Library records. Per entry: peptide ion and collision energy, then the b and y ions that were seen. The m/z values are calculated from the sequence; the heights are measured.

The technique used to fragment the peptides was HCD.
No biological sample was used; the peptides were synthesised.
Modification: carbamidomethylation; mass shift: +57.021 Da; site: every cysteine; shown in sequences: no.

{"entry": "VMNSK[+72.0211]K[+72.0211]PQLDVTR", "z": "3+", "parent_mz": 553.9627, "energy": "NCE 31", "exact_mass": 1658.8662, "ions": {"175.119": [96, "y1"], "231.116": [29, "b2"], "276.167": [11, "y2"], "345.159": [19, "b3"], "366.206": [3, "y6²⁺"], "375.235": [22, "y3"], "414.732": [58, "y7²⁺"], "416.715": [6, "b6²⁺"], "432.191": [19, "b4"], "465.242": [2, "b7²⁺"], "490.262": [53, "y4"], "514.790": [18, "y8²⁺"], "529.271": [12, "b8²⁺"], "603.346": [47, "y5"], "715.386": [8, "y11²⁺"], "731.405": [50, "y6"], "828.457": [100, "y7"], "832.423": [8, "b6"], "929.476": [1, "b7"], "1028.573": [22, "y8"], "1429.765": [1, "y11"]}}

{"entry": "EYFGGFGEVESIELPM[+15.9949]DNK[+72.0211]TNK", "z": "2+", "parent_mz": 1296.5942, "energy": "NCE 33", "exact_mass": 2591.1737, "ions": {"147.113": [17, "y1"], "261.156": [16, "y2"], "293.113": [26, "b2"], "362.203": [17, "y3"], "440.182": [10, "b3"], "554.225": [9, "b5"], "562.320": [26, "y4"], "676.362": [50, "y5"], "758.314": [12, "b7"], "791.389": [27, "y6"], "887.357": [8, "b8"], "1035.478": [100, "y8"], "1148.562": [19, "y9"], "1277.604": [11, "y10"]}}

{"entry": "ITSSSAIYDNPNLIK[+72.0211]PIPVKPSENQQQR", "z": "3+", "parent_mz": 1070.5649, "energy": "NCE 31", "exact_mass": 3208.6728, "ions": {"175.119": [27, "y1"], "215.139": [25, "b2"], "302.171": [5, "b3"], "303.178": [3, "y2"], "389.203": [3, "b4"], "445.210": [4, "y7²⁺"], "476.235": [5, "b5"], "493.736": [1, "y8²⁺"], "547.272": [29, "b6"], "557.784": [5, "y9²⁺"], "559.295": [4, "y4"], "607.318": [7, "y10²⁺"], "655.844": [8, "y11²⁺"], "660.356": [15, "b7"], "673.338": [6, "y5"], "760.913": [17, "y13²⁺"], "823.420": [7, "b8"], "845.438": [2, "b15²⁺"], "860.971": [14, "y14²⁺"], "889.412": [1, "y7"], "917.513": [5, "y15²⁺"], "938.447": [2, "b9"], "974.055": [5, "y16²⁺"], "986.465": [26, "y8"], "1031.076": [3, "y17²⁺"], "1048.567": [1, "b19²⁺"], "1052.490": [11, "b10"], "1079.603": [42, "y18²⁺"], "1114.560": [6, "y9"], "1136.624": [18, "y19²⁺"], "1149.542": [2, "b11"], "1194.137": [48, "y20²⁺"], "1204.657": [1, "b22²⁺"], "1263.585": [2, "b12"], "1269.178": [5, "b23²⁺"], "1275.669": [100, "y21²⁺"], "1310.681": [5, "y11"], "1332.211": [19, "y22²⁺"], "1367.730": [16, "y23²⁺"], "1376.669": [6, "b13"], "1411.246": [17, "y24²⁺"], "1454.762": [3, "y25²⁺"], "1489.753": [3, "b14"], "1498.278": [2, "y26²⁺"], "1520.818": [11, "y13"], "1720.934": [5, "y14"]}}

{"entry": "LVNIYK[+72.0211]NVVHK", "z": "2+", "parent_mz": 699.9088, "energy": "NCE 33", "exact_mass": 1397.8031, "ions": {"147.113": [17, "y1"], "213.160": [41, "b2"], "284.172": [32, "y2"], "327.203": [73, "b3"], "383.240": [16, "y3"], "440.287": [8, "b4"], "480.269": [11, "y7²⁺"], "482.309": [7, "y4"], "536.811": [6, "y8²⁺"], "593.833": [13, "y9²⁺"], "596.352": [18, "y5"], "643.367": [3, "y10²⁺"], "796.468": [29, "y6"], "959.531": [100, "y7"], "1016.578": [3, "b8"], "1072.615": [24, "y8"], "1186.658": [54, "y9"], "1285.726": [3, "y10"]}}

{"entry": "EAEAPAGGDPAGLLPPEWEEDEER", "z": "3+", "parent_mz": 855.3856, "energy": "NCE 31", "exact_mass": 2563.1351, "ions": {"175.119": [36, "y1"], "201.087": [14, "b2"], "217.106": [1, "y3²⁺"], "304.162": [10, "y2"], "330.130": [6, "b3"], "401.167": [4, "b4"], "433.204": [21, "y3"], "548.231": [9, "y4"], "561.223": [1, "y8²⁺"], "569.257": [4, "b6"], "609.749": [21, "y9²⁺"], "626.278": [6, "b7"], "658.276": [100, "y10²⁺"], "677.274": [3, "y5"], "683.299": [1, "b8"], "771.360": [1, "y12²⁺"], "798.326": [14, "b9"], "799.870": [2, "y13²⁺"], "806.316": [6, "y6"], "835.389": [1, "y14²⁺"], "895.379": [1, "b10"], "966.416": [8, "b11"], "992.396": [10, "y7"], "1023.438": [17, "b12"], "1082.495": [2, "y20²⁺"], "1121.438": [15, "y8"], "1136.522": [22, "b13"], "1218.491": [31, "y9"], "1249.606": [9, "b14"], "1315.544": [76, "y10"], "1428.628": [2, "y11"], "1572.754": [2, "b17"], "1766.823": [1, "y15"]}}